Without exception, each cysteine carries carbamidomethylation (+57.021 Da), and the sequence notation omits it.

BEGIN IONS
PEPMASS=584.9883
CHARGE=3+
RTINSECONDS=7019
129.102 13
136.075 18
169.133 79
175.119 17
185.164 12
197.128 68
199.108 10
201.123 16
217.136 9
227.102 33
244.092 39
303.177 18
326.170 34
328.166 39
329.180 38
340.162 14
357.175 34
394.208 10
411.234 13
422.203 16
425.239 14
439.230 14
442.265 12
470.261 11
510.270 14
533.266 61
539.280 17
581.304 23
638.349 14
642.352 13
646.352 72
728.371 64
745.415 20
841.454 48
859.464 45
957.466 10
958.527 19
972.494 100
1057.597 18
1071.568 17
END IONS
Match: AGDIIPEVVNVLTEQR (prob. 0.99)
Mods: none; Formula: C76H129N21O26; Theoretical neutral mass: 1751.9418 Da; Error: +0.7 ppm; Explained intensity: 48%; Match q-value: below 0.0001; Protein match: DNA ligase (ligA, A0ABN3Z7M8); Residues: 376-391; Organism: Bacillus atrophaeus; Neutral mass: 1751.943 Da; Residues the ladder does not order: G2-D3, P6-E7, T13-E14
Identified fragments:
m/z 646.352: y5
m/z 533.266: y4
m/z 841.454: y15^2+
m/z 859.464: y7
m/z 244.092: b3
m/z 329.180: a4
m/z 357.175: b4
m/z 326.170: int. PEV
m/z 745.415: y6
m/z 958.527: y8
m/z 303.177: y2
m/z 1057.597: y9
m/z 539.280: int. PEVVN
m/z 175.119: y1
m/z 425.239: int. PEVV
m/z 638.349: int. PEVVNV
m/z 642.352: y11^2+
m/z 442.265: a5
m/z 470.261: b5

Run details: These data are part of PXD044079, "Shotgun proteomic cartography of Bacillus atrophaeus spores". The sample was taken from Bacillus atrophaeus ATCC 9372. Sample conditions: strain: ATCC 9372; material: spores; extract: SDS-PAGE single band, trypsin digest. Protein digestion was performed with trypsin. Which instrument? Q Exactive HF.